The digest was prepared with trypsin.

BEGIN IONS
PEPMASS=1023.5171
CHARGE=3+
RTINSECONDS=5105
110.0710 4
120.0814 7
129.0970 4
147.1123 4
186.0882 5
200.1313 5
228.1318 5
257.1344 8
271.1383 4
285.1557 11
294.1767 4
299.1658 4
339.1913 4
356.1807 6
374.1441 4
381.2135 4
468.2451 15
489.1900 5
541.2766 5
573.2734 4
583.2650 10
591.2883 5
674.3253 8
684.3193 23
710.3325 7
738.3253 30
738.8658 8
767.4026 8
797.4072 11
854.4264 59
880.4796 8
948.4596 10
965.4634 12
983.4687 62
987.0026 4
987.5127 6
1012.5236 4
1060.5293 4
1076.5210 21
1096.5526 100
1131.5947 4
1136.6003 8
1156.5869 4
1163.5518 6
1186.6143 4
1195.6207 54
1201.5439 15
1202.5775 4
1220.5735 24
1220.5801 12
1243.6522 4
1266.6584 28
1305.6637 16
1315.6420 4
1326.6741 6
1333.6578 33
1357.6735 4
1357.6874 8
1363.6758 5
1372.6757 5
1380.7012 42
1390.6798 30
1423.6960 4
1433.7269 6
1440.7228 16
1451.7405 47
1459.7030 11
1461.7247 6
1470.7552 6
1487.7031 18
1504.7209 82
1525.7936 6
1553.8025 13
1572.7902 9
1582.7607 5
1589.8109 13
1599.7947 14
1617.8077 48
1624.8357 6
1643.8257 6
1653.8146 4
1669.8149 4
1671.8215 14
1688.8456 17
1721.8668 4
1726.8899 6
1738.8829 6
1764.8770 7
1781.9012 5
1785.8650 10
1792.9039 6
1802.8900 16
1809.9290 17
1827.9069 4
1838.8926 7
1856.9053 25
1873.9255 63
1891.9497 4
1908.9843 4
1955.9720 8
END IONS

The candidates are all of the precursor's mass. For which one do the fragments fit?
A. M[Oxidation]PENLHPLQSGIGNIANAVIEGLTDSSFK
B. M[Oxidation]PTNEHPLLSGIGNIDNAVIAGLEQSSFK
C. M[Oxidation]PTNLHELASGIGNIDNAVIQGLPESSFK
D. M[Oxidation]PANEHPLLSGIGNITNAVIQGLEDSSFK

A

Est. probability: 99%
Assigned peaks: 110.0710 = imm H, 120.0814 = imm F, 147.1123 = y1, 186.0882 = int AN, 285.1557 = int IGN, 381.2135 = y3, 468.2451 = y4, 573.2734 = b10-H2O²⁺, 591.2883 = int PENLH, 674.3253 = b6-CH4SO, 684.3193 = y6, 710.3325 = a6, 738.3253 = b6, 797.4072 = y7, 854.4264 = y8, 948.4596 = b8, 965.4634 = y9-H2O, 983.4687 = y9, 987.0026 = b19²⁺, 987.5127 = b19²⁺ iso1, 1012.5236 = b9-CH4SO, 1076.5210 = b9, 1096.5526 = y10, 1163.5518 = b10, 1195.6207 = y11, 1220.5735 = b11, 1266.6584 = y12, 1305.6637 = a12, 1315.6420 = b12-H2O, 1326.6741 = b13-CH4SO, 1333.6578 = b12, 1363.6758 = y13-NH3, 1372.6757 = b13-H2O, 1380.7012 = y13, 1390.6798 = b13, 1433.7269 = y14-H2O, 1440.7228 = b14-CH4SO, 1451.7405 = y14, 1461.7247 = b28²⁺, 1487.7031 = b14-NH3, 1504.7209 = b14, 1553.8025 = b15-CH4SO, 1589.8109 = a15, 1599.7947 = b15-H2O, 1617.8077 = b15, 1624.8357 = b16-CH4SO, 1671.8215 = b16-NH3, 1688.8456 = b16, 1738.8829 = b17-CH4SO, 1785.8650 = b17-NH3, 1802.8900 = b17, 1809.9290 = b18-CH4SO, 1856.9053 = b18-NH3, 1873.9255 = b18, 1908.9843 = b19-CH4SO, 1955.9720 = b19-NH3